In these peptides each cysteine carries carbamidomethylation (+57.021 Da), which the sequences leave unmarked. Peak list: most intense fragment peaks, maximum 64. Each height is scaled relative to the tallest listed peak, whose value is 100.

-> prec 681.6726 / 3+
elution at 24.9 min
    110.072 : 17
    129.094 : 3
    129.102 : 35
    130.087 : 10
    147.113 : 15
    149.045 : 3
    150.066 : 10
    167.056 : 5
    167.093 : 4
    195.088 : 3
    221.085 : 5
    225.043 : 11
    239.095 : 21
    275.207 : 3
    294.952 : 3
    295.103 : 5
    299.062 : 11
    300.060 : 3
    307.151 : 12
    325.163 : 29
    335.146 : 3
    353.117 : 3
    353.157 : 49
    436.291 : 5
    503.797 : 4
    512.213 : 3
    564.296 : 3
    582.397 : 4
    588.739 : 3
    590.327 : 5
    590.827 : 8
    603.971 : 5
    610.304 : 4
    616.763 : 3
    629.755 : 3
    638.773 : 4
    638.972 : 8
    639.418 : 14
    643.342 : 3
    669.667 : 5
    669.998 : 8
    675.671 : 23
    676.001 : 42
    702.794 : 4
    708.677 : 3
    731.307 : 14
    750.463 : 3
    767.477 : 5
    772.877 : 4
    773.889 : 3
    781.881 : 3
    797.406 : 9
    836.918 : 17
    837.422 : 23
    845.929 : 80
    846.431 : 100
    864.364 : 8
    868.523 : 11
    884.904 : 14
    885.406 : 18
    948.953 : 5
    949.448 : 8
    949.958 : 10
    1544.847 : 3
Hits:
#1 GTGHPGNQDSSHTQGPPLKK (90%)
Elemental formula: C85H135N29O30; Bond coverage: 9 of 19; Order taken from the database: G1-H4, G6-D9, S10-H12, P16-L18
Matched peaks:
ion	m/z
y1 +K	147.113
y2 +K	275.207
y5 +PPL	582.397
y6 +G	639.418
y7 +Q	767.477
y8 +T	868.523
y11^2+ +SSH	590.327
y15^2+	797.406
y16^2+ +P	845.929
b4	353.157
b9	864.364
b13^2+	638.773
b14^2+ +Q	702.794
b15^2+ +G	731.307
b18^2+ +PPL	884.904
b19^2+ +K	948.953
y1-H2O	129.102
y1-NH3	130.087
y16-H2O^2+	836.918
y16-NH3^2+	837.422
b4-H2O	335.146
b13-H2O^2+	629.755
a4	325.163
precursor-H2O^3+	675.671
precursor-NH3^3+	676.001
internal GH-CO	167.093
internal GH	195.088
internal PPLK	436.291
internal PGNQD	512.213
immonium H	110.072
y16^2+ M+1	846.431
b18^2+ M+1	885.406
b19^2+ M+1	949.448
b19^2+ M+2	949.958

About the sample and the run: The sample comes from Homo sapiens. The technique used to fragment the peptides was HCD.